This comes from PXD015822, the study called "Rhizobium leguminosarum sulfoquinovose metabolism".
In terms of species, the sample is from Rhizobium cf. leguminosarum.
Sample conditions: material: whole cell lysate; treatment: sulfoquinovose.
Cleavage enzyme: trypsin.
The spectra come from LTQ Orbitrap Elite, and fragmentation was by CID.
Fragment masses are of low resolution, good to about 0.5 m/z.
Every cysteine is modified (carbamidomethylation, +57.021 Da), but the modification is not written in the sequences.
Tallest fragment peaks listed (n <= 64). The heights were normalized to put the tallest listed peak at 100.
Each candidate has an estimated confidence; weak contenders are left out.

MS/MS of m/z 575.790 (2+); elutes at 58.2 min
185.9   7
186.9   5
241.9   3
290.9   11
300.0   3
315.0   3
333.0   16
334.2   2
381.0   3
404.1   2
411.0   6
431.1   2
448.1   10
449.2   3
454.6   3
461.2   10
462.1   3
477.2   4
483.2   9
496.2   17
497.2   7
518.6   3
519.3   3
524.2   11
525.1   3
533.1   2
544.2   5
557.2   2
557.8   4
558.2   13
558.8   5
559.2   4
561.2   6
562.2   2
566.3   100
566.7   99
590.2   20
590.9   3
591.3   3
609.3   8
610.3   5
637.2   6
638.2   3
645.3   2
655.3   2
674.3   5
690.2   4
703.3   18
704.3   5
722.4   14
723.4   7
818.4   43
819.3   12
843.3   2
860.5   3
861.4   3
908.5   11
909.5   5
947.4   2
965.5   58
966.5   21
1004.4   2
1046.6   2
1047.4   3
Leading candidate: NAFDIEGLGSK (near certain)
Mods: none | Formula: C50H79N13O18 | Calculated mass: 1149.5666 Da | Bonds covered: 8 of 10 | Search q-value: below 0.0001 | Observed mass: 1149.565 Da
Marked peaks: 185.9: b2; 290.9: y3; 315.0: b3-18; 333.0: b3; 404.1: y4; 431.1: b4-17; 448.1: b4; 449.2: b4 13C; 461.2: y5; 462.1: y5 13C; 483.2: y9(2+); 544.2: b5-17; 561.2: b5; 562.2: b5 13C; 566.3: precursor-18(2+); 590.2: y6; 690.2: b6; 703.3: y7; 704.3: y7 13C; 818.4: y8; 819.3: y8 13C; 843.3: b8-17; 947.4: y9-18; 965.5: y9; 966.5: y9 13C; 1004.4: b10